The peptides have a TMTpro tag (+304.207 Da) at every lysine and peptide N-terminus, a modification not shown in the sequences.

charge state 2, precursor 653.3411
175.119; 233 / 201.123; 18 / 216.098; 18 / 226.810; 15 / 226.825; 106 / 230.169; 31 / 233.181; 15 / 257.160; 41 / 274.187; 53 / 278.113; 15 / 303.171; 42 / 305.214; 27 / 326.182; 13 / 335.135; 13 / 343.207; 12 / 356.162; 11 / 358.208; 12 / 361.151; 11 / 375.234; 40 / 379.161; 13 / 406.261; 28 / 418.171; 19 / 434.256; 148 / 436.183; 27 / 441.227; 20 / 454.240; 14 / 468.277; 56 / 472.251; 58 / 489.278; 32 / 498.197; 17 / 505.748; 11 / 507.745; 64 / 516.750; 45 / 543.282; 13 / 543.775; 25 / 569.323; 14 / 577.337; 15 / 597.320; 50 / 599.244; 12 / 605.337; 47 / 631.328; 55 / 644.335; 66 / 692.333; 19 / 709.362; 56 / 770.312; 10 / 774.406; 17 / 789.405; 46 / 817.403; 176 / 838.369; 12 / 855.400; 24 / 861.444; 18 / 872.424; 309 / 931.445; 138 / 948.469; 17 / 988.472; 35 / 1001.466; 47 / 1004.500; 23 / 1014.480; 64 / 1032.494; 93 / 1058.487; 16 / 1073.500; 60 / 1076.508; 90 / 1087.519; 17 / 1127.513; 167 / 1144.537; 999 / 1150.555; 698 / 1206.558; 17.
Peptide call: EYGYNTVR
ID confidence: 0.99
Close rivals: none
Elemental formula: C52[13C]7H89N13[15N]2O18
Calculated monoisotopic mass: 1304.6686 Da
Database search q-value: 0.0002
Protein match: Putative hydrolase (Bd0978, Q6MP85)
Location: 75-82
Protein's organism: Bdellovibrio bacteriovorus
Precursor neutral mass: 1304.668 Da
Residues whose order the peaks leave open: G3-Y4
Identified fragments: [(872.424, "y7"), (175.119, "y1"), (817.403, "b4"), (434.256, "b1"), (931.445, "b5"), (1032.494, "b6"), (644.335, "prec-18^2"), (1014.480, "b6-18"), (472.251, "y4-17"), (709.362, "y6"), (274.187, "y2"), (597.320, "b2"), (789.405, "a4"), (257.160, "y2-17"), (375.234, "y3"), (489.278, "y4"), (406.261, "a1"), (436.183, "internal-GYNT"), (305.214, "whole tag"), (855.400, "y7-17"), (1004.500, "a6"), (692.333, "y6-17"), (498.197, "internal-YGYN"), (569.323, "a2"), (379.161, "internal-YNT"), (335.135, "internal-GYN"), (358.208, "y3-17"), (361.151, "internal-YNT-18")]

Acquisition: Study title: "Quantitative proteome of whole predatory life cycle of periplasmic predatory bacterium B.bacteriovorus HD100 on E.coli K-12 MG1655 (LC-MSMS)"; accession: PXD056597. Derived from Bdellovibrio bacteriovorus HD100. Sample details: strain: HD100 and K-12 MG1655; material: cell pellet; genotype: wild type; medium: Ca/HEPES buffer. Proteins were cut into peptides with trypsin. MS instrument: Orbitrap Fusion Lumos.